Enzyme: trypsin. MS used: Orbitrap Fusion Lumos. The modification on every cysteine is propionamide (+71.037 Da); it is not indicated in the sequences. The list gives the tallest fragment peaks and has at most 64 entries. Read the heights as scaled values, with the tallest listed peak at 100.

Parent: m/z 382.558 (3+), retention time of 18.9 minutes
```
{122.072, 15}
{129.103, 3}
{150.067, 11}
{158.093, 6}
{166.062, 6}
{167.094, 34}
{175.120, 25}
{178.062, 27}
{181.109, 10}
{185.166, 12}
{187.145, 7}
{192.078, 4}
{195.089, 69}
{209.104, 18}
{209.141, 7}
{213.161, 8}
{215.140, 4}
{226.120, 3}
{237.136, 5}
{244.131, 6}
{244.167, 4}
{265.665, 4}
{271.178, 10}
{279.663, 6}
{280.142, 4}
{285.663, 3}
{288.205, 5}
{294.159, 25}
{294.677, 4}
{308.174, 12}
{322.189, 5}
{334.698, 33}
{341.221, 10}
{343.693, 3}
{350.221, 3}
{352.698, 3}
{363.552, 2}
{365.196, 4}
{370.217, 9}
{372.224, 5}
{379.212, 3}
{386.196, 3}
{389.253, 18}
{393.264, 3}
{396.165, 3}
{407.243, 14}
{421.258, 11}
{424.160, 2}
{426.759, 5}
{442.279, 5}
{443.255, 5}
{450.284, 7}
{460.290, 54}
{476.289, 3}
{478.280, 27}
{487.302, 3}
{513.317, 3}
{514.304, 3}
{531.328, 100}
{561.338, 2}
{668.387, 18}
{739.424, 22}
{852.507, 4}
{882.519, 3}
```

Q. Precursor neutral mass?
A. Neutral mass: 1144.652 Da; formula: (m/z − 1.00728) × 3.

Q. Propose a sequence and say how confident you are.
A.
1. GHVLAHAATIR, 99%

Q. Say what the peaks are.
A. {"531.328": "y5", "195.089": "b2", "460.290": "y4", "167.094": "a2", "334.698": "y6++", "478.280": "b5", "175.120": "y1", "294.159": "b3", "739.424": "y7", "209.104": "internal AH", "668.387": "y6", "389.253": "y3", "407.243": "b4", "185.166": "internal VL-CO", "308.174": "b6++", "421.258": "internal HVLA", "181.109": "internal AH-CO", "271.178": "y2-NH3", "370.217": "y7++", "213.161": "internal VL", "450.284": "a5", "187.145": "internal TI-CO", "209.141": "internal HV-CO", "244.131": "internal AAT", "158.093": "y1-NH3", "322.189": "internal LAH", "288.205": "y2", "426.759": "y8++", "237.136": "internal HV", "372.224": "y3-NH3", "442.279": "y4-H2O", "852.507": "y8", "215.140": "internal TI", "280.142": "internal AHA", "350.221": "internal HVL", "379.212": "b8++", "514.304": "y5-NH3", "513.317": "y5-H2O", "226.120": "internal AAT-H2O", "476.289": "y9++", "343.693": "b7++", "363.552": "y10+++"}